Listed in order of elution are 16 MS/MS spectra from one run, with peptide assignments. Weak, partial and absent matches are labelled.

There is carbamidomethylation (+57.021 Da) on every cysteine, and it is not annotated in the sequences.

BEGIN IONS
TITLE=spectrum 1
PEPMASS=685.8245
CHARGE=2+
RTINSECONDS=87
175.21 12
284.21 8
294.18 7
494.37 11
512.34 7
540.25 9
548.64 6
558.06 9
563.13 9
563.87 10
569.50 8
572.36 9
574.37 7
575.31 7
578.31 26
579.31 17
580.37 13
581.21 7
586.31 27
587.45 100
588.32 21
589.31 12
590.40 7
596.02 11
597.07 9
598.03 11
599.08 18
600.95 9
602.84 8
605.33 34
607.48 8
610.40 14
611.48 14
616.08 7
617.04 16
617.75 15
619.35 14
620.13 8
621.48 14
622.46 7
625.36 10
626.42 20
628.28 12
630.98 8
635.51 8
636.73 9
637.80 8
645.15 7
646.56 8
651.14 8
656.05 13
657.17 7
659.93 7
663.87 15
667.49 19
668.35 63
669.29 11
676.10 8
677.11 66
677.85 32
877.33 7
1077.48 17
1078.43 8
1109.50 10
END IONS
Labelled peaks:
175.21	y1
877.33	y7
1077.48	y9
294.18	b2
494.37	b4
1109.50	b9
578.31	b5-NH3
677.11	precursor-H2O++
1078.43	y9 13C
Peptide: HRAETQEQQ(+0.98)SR
Est. probability: 40%
Other possibilities: HRAETQEQ(+0.98)QSR (prob. 30%); HRAETQ(+0.98)EQQSR (prob. 20%)
The doubt is over which residue is modified.
Organism: Homo sapiens | Observed mass: 1369.634 Da

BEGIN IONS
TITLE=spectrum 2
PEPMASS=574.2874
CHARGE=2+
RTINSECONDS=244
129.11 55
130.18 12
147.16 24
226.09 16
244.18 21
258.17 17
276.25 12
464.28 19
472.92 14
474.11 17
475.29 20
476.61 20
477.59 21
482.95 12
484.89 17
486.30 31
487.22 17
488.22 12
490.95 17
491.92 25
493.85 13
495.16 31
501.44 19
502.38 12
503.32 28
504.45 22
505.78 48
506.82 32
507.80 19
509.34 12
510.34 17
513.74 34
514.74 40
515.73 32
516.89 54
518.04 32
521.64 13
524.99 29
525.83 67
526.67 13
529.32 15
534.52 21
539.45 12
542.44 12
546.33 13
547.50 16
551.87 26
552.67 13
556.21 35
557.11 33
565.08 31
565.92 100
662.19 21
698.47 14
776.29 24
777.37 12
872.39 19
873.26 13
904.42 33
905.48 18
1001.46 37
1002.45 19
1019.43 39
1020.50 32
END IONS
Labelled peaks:
147.16	y1
244.18	y2
776.29	y7
905.48	y8
503.32	b4
904.42	b8
1001.46	b9
129.11	y1-H2O
486.30	b4-NH3
475.29	a4
226.09	y2-H2O or b2-NH3
565.08	precursor-H2O++
777.37	y7 13C
1002.45	b9 13C
Peptide: ELQ(+0.98)MSKGEPK
Est. probability: 55%
Other possibilities: KDQEGGEEKK (prob. 10%); another sequence or form (prob. 35%)
The fragments do not clearly separate these candidates.
Observed mass: 1146.560 Da

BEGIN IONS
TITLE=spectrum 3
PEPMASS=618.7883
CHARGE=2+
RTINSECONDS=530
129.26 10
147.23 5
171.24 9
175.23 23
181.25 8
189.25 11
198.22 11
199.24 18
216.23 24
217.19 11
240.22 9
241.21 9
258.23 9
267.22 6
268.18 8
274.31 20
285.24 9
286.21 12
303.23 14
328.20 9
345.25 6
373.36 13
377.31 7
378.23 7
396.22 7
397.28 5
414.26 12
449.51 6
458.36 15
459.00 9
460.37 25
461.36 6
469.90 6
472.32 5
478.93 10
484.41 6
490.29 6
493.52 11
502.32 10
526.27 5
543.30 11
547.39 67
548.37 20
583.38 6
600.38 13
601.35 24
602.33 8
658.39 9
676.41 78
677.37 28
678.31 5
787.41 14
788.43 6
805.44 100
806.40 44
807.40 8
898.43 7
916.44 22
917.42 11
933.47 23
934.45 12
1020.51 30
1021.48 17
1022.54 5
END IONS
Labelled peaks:
175.23	y1
274.31	y2
373.36	y3
460.37	y4
547.39	y5
676.41	y6
805.44	y7
933.47	y8
1020.51	y9
217.19	b2
658.39	y6-H2O
787.41	y7-H2O
286.21	b3-H2O
414.26	b4-H2O
543.30	b5-H2O
189.25	a2
461.36	y4 13C
548.37	y5 13C
677.37	y6 13C
806.40	y7 13C
934.45	y8 13C
1021.48	y9 13C
Peptide: ESSQEQ(+0.98)SSVVR
Est. probability: 98%
Calculated mass: 1235.5630 Da | Explained intensity: 60% | Organism: Homo sapiens | Observed mass: 1235.562 Da

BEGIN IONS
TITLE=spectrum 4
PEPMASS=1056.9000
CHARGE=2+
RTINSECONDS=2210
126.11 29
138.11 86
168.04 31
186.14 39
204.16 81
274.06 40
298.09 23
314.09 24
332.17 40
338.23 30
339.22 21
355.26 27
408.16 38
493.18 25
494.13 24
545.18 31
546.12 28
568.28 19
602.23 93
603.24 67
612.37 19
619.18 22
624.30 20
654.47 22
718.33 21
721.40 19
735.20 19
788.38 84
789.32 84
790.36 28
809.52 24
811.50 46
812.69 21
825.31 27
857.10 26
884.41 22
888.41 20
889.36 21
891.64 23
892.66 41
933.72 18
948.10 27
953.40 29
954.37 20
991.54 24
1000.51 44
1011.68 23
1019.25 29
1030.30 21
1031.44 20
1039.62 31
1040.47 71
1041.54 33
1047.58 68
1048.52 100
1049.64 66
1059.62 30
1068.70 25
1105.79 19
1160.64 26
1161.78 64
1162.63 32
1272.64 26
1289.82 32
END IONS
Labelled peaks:
408.16	y3
545.18	y4
602.23	y5
788.38	y6
1047.58	y8
1160.64	y9
1289.82	y10
811.50	y13++
891.64	y14++
332.17	b3
953.40	b8
1272.64	y10-NH3
314.09	b3-H2O
624.30	a5
954.37	b8 13C
Peptide: DSECCGDQ(+0.98)LCVWGHCTK
Est. probability: 55%
Other possibilities: another sequence or form (prob. 45%)
Observed mass: 2111.785 Da

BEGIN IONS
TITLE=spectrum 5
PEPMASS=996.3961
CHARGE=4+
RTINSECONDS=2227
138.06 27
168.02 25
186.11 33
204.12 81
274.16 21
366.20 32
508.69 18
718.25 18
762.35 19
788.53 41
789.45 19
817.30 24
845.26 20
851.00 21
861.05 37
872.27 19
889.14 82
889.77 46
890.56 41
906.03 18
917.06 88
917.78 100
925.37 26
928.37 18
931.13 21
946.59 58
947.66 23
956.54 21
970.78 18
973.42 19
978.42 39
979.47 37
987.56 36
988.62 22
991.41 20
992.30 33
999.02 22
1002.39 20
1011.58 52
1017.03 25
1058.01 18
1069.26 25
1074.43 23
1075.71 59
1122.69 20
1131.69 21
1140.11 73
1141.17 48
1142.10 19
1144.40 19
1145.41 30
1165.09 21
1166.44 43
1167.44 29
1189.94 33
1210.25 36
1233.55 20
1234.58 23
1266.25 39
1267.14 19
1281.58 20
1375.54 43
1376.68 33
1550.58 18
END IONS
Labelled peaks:
788.53	y14++
889.14	y17++
946.59	y18++
1075.71	y20++
1140.11	y21++
1189.94	y22++
1375.54	y26++
970.78	y27+++
718.25	b7
817.30	b8
508.69	b10++
1233.55	b12
973.42	y8-NH3
928.37	b9-NH3
917.06	y26+++ or b18++
Peptide: CPGCGQ(+0.98)GVQAGCPGGCVEEEDGGSPAEGCAEAEGCLRR as its M+1 isotope
Est. probability: 85%
Other possibilities: another sequence or form (prob. 15%)
Calculated mass: 3980.5547 Da | Explained intensity: 30% | Organism: Homo sapiens | Observed mass: 3981.555 Da (M+1 peak)

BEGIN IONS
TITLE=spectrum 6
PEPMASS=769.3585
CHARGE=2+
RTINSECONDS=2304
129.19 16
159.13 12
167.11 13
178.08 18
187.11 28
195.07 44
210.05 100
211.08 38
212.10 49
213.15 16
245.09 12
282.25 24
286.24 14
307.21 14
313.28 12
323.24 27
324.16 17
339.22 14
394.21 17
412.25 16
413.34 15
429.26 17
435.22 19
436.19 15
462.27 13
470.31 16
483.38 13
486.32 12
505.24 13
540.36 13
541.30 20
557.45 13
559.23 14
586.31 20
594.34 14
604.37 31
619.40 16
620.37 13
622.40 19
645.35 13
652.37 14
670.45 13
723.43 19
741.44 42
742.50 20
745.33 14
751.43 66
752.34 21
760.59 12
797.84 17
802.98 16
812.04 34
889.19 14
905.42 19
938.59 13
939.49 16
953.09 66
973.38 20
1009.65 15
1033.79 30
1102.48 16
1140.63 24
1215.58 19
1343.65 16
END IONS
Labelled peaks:
307.21	y2
435.22	y4
745.33	y6
973.38	y8
1102.48	y9
1215.58	y10
1343.65	y11
195.07	b2
323.24	b3
436.19	b4
129.19	y1-H2O
939.49	b8-NH3
167.11	a2
760.59	precursor-H2O++
Peptide: GHQLQ(+0.98)LDYFGACK
Est. probability: 98%
Calculated mass: 1536.7031 Da | Explained intensity: 19% | Organism: Homo sapiens | Observed mass: 1536.702 Da

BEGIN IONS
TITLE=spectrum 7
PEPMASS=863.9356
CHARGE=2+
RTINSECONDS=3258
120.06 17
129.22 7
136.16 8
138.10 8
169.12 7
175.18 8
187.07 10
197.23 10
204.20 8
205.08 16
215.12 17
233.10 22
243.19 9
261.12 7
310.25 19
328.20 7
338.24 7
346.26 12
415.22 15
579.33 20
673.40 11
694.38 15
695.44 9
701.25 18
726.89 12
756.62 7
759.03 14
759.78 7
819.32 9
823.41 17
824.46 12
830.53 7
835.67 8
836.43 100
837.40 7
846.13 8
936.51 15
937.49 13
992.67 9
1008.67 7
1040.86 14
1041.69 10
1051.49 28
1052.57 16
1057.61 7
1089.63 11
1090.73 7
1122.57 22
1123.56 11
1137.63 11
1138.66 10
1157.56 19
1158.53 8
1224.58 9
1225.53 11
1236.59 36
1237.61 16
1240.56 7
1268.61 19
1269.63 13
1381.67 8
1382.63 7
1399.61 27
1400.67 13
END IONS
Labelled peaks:
175.18	y1
338.24	y2
579.33	y5
694.38	y6
823.41	y7
936.51	y8
1051.49	y9
1122.57	y10
1236.59	y11
1399.61	y12
215.12	b2
328.20	b3
1381.67	y12-H2O
197.23	b2-H2O
310.25	b3-H2O
187.07	a2
136.16	imm(Y)
695.44	y6 13C
824.46	y7 13C
1052.57	y9 13C
1123.56	y10 13C
1237.61	y11 13C
1400.67	y12 13C
Peptide: LTIYNAN(+0.98)IEDAGIYR
Est. probability: 95%
Calculated mass: 1725.8574 Da | Explained intensity: 40% | Organism: Homo sapiens | Observed mass: 1725.857 Da

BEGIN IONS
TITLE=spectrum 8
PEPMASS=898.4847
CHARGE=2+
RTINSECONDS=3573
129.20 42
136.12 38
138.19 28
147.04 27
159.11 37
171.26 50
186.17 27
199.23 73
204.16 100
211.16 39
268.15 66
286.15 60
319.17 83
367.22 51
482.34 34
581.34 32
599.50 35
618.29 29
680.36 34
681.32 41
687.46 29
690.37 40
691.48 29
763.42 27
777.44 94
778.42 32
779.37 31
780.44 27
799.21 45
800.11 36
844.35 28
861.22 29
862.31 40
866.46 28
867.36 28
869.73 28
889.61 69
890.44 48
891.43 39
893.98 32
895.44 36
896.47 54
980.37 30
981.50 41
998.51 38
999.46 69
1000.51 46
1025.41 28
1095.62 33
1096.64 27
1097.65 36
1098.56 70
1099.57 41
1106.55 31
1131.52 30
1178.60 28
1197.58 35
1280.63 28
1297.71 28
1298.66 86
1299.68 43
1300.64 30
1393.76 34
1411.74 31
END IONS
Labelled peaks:
147.04	y1
204.16	y2
319.17	y3
618.29	y5
862.31	y7
999.46	y8
1098.56	y9
1197.58	y10
1298.66	y11
1411.74	y12
199.23	b2
286.15	b3
1178.60	b11
129.20	y1-H2O
186.17	y2-H2O
844.35	y7-H2O
1280.63	y11-H2O
268.15	b3-H2O
367.22	b4-H2O
581.34	b6-H2O
680.36	b7-H2O
171.26	a2
599.50	y10++ or b6
889.61	precursor-H2O++
159.11	imm(W)
1000.51	y8 13C
1099.57	y9 13C
1299.68	y11 13C
Peptide: VVSVLTVVHQ(+0.98)DWLN(+0.98)GK
Est. probability: 90%
Calculated mass: 1794.9516 Da | Explained intensity: 52% | Organism: Homo sapiens | Observed mass: 1794.955 Da

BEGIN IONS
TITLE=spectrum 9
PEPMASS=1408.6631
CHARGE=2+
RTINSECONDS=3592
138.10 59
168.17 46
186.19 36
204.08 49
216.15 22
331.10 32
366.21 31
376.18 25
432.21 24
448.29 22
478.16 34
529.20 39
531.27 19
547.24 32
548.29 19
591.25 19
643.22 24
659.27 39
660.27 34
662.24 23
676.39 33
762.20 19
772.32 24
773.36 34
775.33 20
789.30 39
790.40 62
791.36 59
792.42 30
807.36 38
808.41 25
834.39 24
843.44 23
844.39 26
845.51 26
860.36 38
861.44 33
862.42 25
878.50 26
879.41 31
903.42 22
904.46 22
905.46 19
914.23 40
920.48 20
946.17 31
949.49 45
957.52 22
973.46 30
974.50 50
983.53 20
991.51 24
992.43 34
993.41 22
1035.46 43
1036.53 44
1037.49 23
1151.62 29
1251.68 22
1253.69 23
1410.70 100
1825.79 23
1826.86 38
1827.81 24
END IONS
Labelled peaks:
448.29	y4
834.39	y7
1035.46	y9
1251.68	y11
1825.79	y17
807.36	b7
920.48	b8
991.51	b9
904.46	y17-H2O++
643.22	b6-NH3
789.30	b7-H2O
790.40	b7-NH3
903.42	b8-NH3
973.46	b9-H2O
974.50	b9-NH3
808.41	b7 13C
Peptide: LSENTDFLAPGVSSFTDSNQ(+0.98)QESITK
Est. probability: 40%
Other possibilities: LSENTDFLAPGVSSFTDSNQQ(+0.98)ESITK (prob. 40%); another sequence or form (prob. 20%)
The doubt is over which residue is modified.
Organism: Homo sapiens | Observed mass: 2815.312 Da

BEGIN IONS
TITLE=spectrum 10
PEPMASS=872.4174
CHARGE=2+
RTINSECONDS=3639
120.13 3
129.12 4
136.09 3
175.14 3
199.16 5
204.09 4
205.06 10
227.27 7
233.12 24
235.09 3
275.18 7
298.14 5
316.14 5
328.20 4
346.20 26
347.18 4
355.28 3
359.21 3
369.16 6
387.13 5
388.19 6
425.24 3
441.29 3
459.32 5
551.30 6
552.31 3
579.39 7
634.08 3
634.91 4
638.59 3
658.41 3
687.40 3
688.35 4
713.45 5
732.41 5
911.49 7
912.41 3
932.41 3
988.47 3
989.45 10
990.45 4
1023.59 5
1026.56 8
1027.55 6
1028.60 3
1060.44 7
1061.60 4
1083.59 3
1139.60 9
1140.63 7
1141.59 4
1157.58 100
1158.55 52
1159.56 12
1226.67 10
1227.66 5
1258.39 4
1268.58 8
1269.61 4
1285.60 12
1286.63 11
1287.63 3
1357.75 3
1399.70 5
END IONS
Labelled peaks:
204.09	y2
275.18	y3
388.19	y4
551.30	y5
911.49	y9
1026.56	y10
1139.60	y11
1226.67	y12
1357.75	y13
316.14	b3
387.13	b4
129.12	y1-H2O
298.14	b3-H2O
369.16	b4-H2O
359.21	a4
120.13	imm(F)
136.09	imm(Y)
552.31	y5 13C
912.41	y9 13C
1027.55	y10 13C
1140.63	y11 13C
1227.66	y12 13C
Peptide: EADAMSLDGGFVYIAGK
Est. probability: 90%
Calculated mass: 1742.8185 Da | Explained intensity: 23% | Organism: Homo sapiens | Observed mass: 1742.820 Da | Cleavage: one end was not made by the enzyme

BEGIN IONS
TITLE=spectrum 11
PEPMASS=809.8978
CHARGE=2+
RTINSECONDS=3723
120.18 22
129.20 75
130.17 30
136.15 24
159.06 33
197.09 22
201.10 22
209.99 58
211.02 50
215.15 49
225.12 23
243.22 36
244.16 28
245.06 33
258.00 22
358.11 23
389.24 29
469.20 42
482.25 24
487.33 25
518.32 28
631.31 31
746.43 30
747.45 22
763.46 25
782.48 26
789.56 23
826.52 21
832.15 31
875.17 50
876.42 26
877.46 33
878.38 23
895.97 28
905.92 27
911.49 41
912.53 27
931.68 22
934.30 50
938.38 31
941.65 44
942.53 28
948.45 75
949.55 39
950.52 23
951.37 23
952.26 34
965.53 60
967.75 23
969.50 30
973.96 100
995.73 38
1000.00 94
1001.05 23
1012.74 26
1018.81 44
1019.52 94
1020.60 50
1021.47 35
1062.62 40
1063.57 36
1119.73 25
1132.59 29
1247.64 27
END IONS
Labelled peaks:
389.24	y3
518.32	y4
631.31	y5
746.43	y6
877.46	y7
948.45	y8
1019.52	y9
1132.59	y10
1247.64	y11
243.22	b2
487.33	b4
129.20	y1-H2O
225.12	b2-H2O
469.20	b4-H2O
215.15	a2
878.38	y7 13C
949.55	y8 13C
1020.60	y9 13C
Peptide: ELEN(+0.98)LAAMDLELQ(+0.98)K
Est. probability: 99%
Calculated mass: 1617.7808 Da | Explained intensity: 32% | Organism: Homo sapiens | Observed mass: 1617.781 Da

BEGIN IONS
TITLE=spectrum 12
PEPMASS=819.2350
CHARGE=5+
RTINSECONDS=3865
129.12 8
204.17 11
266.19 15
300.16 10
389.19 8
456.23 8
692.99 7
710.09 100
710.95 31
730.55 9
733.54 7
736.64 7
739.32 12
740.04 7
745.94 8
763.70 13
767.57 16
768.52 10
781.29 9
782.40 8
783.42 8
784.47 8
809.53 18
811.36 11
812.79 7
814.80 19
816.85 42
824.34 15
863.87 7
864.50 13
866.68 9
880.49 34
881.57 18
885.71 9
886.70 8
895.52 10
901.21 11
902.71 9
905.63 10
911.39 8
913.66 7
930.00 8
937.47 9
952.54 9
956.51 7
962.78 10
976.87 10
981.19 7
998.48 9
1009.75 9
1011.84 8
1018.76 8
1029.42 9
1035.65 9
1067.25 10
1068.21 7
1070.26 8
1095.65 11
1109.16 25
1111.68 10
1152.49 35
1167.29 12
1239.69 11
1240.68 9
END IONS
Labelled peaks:
456.23	y4
998.48	y9
1111.68	y10
710.09	y13++
767.57	y14++
824.34	y15++
880.49	y16++
930.00	y17++
266.19	b2
952.54	b16++
1067.25	b18++
1167.29	b20++
730.55	b12++ or y20+++
1152.49	b9 or y21++
Peptide: HKPWLEPTYHGIVTEN(+0.98)DNTVLLDPPLIALDKDAPLR
Est. probability: 40%
Other possibilities: HKPWLEPTYHGIVTENDN(+0.98)TVLLDPPLIALDKDAPLR (prob. 35%); another sequence or form (prob. 25%)
The doubt is over which residue is modified.
Observed mass: 4091.139 Da

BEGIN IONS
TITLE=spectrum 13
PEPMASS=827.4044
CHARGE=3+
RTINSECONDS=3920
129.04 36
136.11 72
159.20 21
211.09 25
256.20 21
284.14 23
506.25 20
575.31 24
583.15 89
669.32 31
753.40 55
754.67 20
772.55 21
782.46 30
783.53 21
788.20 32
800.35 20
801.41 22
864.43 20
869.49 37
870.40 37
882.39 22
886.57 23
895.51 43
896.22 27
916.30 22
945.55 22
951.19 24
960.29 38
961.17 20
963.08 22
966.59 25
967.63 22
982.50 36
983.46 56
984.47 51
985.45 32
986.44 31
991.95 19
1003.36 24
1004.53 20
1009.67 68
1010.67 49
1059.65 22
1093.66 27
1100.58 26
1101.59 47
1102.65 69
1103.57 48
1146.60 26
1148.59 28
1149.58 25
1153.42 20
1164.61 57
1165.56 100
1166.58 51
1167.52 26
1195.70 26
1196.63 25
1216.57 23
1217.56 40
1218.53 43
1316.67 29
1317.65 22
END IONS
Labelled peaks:
753.40	y7
1164.61	y10
583.15	y10++
870.40	b7
983.46	b8
1217.56	b10
1316.67	b11
800.35	b13++
129.04	y1-H2O
864.43	b14++ or y8-NH3
1146.60	b9 or y10-H2O
136.11	imm(Y)
159.20	imm(W)
1317.65	b11 13C
Peptide: KAFCSFQ(+0.98)IYAVPWQGTM(+15.99)TLSK
Est. probability: 60%
Other possibilities: KAFCSFQIYAVPWQ(+0.98)GTM(+15.99)TLSK (prob. 20%); another sequence or form (prob. 20%)
The doubt is over which residue is modified.
Observed mass: 2479.191 Da

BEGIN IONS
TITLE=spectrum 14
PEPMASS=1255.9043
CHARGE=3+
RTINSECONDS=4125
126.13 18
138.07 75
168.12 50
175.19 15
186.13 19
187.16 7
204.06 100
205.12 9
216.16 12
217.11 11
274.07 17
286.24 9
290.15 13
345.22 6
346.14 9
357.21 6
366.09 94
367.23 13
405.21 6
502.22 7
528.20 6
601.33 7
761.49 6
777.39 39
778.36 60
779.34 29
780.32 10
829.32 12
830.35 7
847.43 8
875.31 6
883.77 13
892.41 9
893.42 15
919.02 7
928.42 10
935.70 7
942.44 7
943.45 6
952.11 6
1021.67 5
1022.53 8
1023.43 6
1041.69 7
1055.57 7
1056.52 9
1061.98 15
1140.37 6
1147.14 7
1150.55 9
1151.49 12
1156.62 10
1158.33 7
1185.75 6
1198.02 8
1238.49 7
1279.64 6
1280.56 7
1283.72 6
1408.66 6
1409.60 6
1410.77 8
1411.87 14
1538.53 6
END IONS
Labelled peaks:
175.19	y1
290.15	y2
405.21	y3
778.36	y6
893.42	y7
1022.53	y8
1150.55	y9
1279.64	y10
1408.66	y11
1410.77	y24++
346.14	b3
847.43	b8
875.31	y7-H2O
601.33	b6-H2O
829.32	b8-H2O
928.42	b9-H2O
1283.72	b13-H2O
1056.52	b20-H2O++
779.34	y6 13C
1023.43	y8 13C
1409.60	y11 13C
Peptide: SQ(+0.98)ETGDLDVGGLQETDKIIEVEEEQEDPYLN(+0.98)DR
Est. probability: 70%
Other possibilities: SQETGDLDVGGLQETDKIIEVEEEQ(+0.98)EDPYLN(+0.98)DR (prob. 5%); another sequence or form (prob. 25%)
The doubt is over which residue is modified.
Observed mass: 3764.691 Da

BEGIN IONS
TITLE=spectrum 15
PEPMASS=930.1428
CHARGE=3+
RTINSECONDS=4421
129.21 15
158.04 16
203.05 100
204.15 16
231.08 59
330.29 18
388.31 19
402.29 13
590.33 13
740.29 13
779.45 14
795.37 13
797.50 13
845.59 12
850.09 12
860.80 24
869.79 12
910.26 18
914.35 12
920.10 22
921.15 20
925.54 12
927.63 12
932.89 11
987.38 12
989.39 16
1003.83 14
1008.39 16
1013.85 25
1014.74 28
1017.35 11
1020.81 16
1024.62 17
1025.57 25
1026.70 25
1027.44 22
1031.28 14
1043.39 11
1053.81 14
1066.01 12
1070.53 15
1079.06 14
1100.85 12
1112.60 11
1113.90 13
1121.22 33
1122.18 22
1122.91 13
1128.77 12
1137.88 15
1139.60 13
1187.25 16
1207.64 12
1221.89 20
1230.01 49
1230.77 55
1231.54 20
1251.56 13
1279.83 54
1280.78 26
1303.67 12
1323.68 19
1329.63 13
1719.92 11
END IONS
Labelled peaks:
402.29	y4
795.37	y7
910.26	y8
1025.57	y9
1323.68	y12
1719.92	y15
860.80	y15++
1013.85	y18++
1070.53	y19++
1121.22	y20++
1230.01	y22++
1279.83	y23++
1329.63	y24++
231.08	b2
330.29	b3
129.21	y1-H2O
1008.39	y9-NH3
920.10	y16-H2O++
203.05	a2
Peptide: MVVSMTLGLHPWIANIDDTQ(+0.98)YLAAK
Est. probability: 95%
Calculated mass: 2787.3976 Da | Explained intensity: 43% | Organism: Homo sapiens | Observed mass: 2787.407 Da

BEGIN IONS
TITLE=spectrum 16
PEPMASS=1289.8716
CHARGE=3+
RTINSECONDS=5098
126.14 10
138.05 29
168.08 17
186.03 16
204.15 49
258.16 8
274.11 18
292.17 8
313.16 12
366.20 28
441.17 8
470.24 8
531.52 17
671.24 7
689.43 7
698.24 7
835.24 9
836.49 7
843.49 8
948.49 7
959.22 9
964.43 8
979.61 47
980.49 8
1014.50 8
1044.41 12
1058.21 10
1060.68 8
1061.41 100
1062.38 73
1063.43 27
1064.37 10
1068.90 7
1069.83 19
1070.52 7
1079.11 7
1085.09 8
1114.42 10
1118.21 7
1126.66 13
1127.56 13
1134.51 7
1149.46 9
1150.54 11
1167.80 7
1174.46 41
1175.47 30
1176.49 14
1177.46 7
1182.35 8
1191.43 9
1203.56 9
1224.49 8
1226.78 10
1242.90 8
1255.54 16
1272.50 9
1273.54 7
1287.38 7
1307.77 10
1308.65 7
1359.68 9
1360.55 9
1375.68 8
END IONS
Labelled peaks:
835.24	y6
1061.41	y8
531.52	y8++
1174.46	y9
1287.38	y10
274.11	b2
1149.46	b9
1044.41	y8-NH3
671.24	b6-NH3
1359.68	y22++ or b11
1062.38	y8 13C
1175.47	y9 13C
Peptide: CLQ(+0.98)GEVDCWPLPCPDVECEFSILPENECCPR as its M+1 isotope
Est. probability: 55%
Other possibilities: CLQGEVDCWPLPCPDVECEFSILPEN(+0.98)ECCPR as its M+1 isotope (prob. 15%); another sequence or form (prob. 30%)
Observed mass: 3866.593 Da (M+1 peak)

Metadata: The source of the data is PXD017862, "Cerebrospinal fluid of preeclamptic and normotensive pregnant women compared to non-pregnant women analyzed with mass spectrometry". Organism: Homo sapiens. CSF (1 mL) taken before anesthetic administration, centrifuged within one hour, stored at -80 °C; label-free LC-MS/MS on an Orbitrap Fusion Lumos. Experimental condition: material: cerebrospinal fluid. Digestion: trypsin. Note that the data were acquired on Orbitrap Fusion Lumos with HCD fragmentation. Low-resolution MS/MS; allow 0.5 m/z on fragment masses.